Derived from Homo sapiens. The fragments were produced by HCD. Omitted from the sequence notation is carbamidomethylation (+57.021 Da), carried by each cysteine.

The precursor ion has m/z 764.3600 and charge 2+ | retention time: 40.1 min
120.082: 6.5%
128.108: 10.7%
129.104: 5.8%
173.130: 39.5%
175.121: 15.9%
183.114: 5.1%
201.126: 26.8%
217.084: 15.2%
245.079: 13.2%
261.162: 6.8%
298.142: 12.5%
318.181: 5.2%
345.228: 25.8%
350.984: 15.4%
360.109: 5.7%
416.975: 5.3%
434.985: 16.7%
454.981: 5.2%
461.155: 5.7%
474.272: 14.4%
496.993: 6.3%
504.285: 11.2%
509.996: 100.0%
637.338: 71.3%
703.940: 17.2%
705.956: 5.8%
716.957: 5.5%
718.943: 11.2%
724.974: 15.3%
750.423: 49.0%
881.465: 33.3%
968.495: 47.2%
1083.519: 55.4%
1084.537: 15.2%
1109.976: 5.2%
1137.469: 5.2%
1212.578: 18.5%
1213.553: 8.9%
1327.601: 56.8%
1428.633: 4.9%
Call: VTDEDSMIYEGIR (confidence 0.99)
Modifications: none | Theoretical neutral mass: 1526.6923 Da | Explained intensity: 64% | Bond coverage: 11 of 12 | From protein: Serine hydrolase BPHL (BPHL, Q86WA6) | Species: Homo sapiens | Neutral mass: 1526.705 Da
Fragment assignments: 173.130 a2 | 175.121 y1 | 183.114 b2-H2O | 201.126 b2 | 217.084 int(TD) | 245.079 int(DE) | 298.142 b3-H2O | 345.228 y3 | 360.109 int(DED) | 461.155 int(TDED) | 474.272 y4 | 637.338 y5 | 750.423 y6 | 881.465 y7 | 968.495 y8 | 1083.519 y9 | 1212.578 y10 | 1327.601 y11 | 1428.633 y12